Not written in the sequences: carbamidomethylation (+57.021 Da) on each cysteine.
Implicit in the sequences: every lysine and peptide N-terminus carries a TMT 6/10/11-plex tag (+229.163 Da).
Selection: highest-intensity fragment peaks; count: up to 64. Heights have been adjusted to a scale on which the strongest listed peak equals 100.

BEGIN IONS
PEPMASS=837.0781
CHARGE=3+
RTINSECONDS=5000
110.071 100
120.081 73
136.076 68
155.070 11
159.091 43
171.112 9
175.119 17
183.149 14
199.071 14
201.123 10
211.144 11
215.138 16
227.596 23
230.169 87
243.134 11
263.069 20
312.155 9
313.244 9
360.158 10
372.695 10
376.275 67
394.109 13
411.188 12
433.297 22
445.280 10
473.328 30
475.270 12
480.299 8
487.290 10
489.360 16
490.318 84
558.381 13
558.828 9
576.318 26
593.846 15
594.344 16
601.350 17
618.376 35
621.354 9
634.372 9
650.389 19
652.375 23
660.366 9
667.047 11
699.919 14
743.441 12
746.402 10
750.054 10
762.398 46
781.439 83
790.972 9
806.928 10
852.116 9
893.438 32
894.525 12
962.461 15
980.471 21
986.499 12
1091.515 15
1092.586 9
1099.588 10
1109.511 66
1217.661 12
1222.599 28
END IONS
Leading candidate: SGTTWMSEIMDM(ox)IYQGGK (55%) or SGTTWMSEIM(ox)DMIYQGGK (40%)
The doubt is over which residue is modified.
Protein match: Sulfotransferase (Sult1a1, E9QNL5) | Residues: 52-69
Annotated peaks (best match): 136.076 -> immonium Y, 159.091 -> immonium W, 215.138 -> internal EI-CO, 230.169 -> whole tag, 243.134 -> internal EI, 263.069 -> internal DM(ox), 360.158 -> internal IMD, 376.275 -> y1, 394.109 -> internal MDM(ox), 433.297 -> y2, 475.270 -> b3, 490.318 -> y3, 576.318 -> b4, 601.350 -> y4-NH3, 618.376 -> y4, 762.398 -> b5, 781.439 -> y5, 893.438 -> b6, 894.525 -> y6, 962.461 -> b7-H2O, 980.471 -> b7, 1092.586 -> y8-CH4SO, 1109.511 -> b8, 1222.599 -> b9

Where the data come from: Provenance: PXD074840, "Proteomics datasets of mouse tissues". Sample from Mus musculus. The sample was digested using trypsin. Instrument: Orbitrap Exploris 240 (fragmentation by HCD).